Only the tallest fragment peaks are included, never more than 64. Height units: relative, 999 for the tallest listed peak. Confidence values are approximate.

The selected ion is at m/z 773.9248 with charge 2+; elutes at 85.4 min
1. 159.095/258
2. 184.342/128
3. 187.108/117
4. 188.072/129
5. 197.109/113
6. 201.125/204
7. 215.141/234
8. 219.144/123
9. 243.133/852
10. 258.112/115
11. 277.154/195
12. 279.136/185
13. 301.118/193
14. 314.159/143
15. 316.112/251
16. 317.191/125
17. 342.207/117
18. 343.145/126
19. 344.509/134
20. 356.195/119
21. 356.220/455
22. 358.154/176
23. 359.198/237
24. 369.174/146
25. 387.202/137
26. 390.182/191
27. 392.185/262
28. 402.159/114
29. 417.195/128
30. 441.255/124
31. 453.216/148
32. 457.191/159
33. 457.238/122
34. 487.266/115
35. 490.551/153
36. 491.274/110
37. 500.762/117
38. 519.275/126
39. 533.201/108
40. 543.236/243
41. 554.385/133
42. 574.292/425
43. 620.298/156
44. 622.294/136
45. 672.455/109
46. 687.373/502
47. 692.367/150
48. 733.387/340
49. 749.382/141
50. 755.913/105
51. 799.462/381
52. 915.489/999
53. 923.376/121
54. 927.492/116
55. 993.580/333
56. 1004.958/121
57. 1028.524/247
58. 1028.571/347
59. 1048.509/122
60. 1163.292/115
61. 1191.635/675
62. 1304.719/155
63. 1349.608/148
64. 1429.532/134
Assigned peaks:
915.49,y8
243.13,b2
1191.64,y10
687.37,y6
356.22,b3
574.29,y5
1028.57,y9
359.20,y3
215.14,a2
1304.72,y11
519.28,b4
487.27,y4
Leading candidate: LELYLDLLSQPSR (confidence 0.99)
PTMs: none; Mass error: -3.4 ppm; Share of listed intensity explained: 38%; Bond coverage: 8 of 12; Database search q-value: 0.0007; Neutral mass: 1545.835 Da; Termini: one end was not made by the enzyme; Order taken from the database: L1-E2, D6-L7, P11-R13

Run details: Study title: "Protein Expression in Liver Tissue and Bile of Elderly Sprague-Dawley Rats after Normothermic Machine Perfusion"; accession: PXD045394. Sample origin: Rattus norvegicus. Sample conditions: strain: Sprague-Dawley; material: liver tissue. Protein cleavage by trypsin. Recorded on impact II.